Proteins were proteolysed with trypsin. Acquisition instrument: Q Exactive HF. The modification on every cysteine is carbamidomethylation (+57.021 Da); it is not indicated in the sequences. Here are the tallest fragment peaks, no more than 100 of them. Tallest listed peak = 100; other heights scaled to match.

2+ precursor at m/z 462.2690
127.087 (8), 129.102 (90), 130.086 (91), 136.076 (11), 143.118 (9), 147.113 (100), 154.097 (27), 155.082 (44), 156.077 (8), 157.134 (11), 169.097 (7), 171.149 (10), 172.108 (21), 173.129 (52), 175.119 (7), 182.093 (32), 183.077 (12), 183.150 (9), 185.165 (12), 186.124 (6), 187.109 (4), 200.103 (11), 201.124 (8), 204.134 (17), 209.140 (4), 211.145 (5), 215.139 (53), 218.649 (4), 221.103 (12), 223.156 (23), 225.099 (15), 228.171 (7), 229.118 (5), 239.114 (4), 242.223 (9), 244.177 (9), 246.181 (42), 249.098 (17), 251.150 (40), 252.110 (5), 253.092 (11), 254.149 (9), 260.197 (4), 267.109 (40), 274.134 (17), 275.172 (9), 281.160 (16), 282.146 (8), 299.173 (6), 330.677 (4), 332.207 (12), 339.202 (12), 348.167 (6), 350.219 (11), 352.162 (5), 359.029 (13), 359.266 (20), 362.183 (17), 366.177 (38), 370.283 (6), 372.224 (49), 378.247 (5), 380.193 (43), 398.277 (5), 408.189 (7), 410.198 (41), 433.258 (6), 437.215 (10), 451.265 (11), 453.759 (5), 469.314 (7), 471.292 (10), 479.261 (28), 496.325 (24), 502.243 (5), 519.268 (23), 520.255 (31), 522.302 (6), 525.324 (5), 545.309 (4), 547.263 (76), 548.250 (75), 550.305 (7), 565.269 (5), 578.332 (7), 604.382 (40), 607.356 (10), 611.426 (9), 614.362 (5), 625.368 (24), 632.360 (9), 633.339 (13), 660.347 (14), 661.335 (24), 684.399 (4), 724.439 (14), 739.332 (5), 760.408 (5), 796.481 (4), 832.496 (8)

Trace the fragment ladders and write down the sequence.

The precursor at m/z 462.2690, charge 2+, has a neutral mass of 922.523 Da.

y series, C-terminal end first, starting from the mass of water plus a proton (19.018):
y1 147.113: +128.095 = K
y2 246.181: +99.068 = V
y3 359.266: +113.085 = L/I
y4 496.325: +137.059 = H
y5 625.368: +129.043 = E
y6 724.439: +99.071 = V
Last y -> MH+ (whole peptide): 199.09 = a gap that fits A + Q (order open)

b ladder, starting at 1.007 for a proton, read from the N-terminus:
b2 200.103: +199.096 = a gap that fits A + Q (order open)
b3 299.173: +99.070 = V
b5 565.269: +266.096 = a gap that fits E + H (order open)
The whole peptide (MH+ - H2O) lies 340.25 above the last b ion, matching a stretch of undetermined residues

So far the sequence reads {199.096}VEHLVK, with masses in place of the unread parts. L is written for L/I.

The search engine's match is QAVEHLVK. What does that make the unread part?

- QA: calculated 199.096, observed 199.096
The whole peptide comes to 922.524 Da, against 922.523 measured.

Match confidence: near certain
Matched peaks:
129.102  y1-H2O+
130.086  y1-NH3+
147.113  y1+
172.108  a2+
182.093  b2-H2O+
183.077  b2-NH3+
200.103  b2+
228.171  y2-H2O+
246.181  y2+
274.134  b5-H2O++
281.160  b3-H2O+
282.146  b3-NH3+
299.173  b3+
330.677  b6-H2O++
348.167  internal VEH-H2O
350.219  internal HLV
359.266  y3+
362.183  internal EHL-H2O
366.177  internal VEH
380.193  internal EHL
437.215  internal AVEH
453.759  p-NH3++
479.261  internal VEHL
496.325  y4+
547.263  b5-H2O+
548.250  b5-NH3+
565.269  b5+
607.356  y5-H2O+
625.368  y5+
660.347  b6-H2O+
661.335  b6-NH3+
724.439  y6+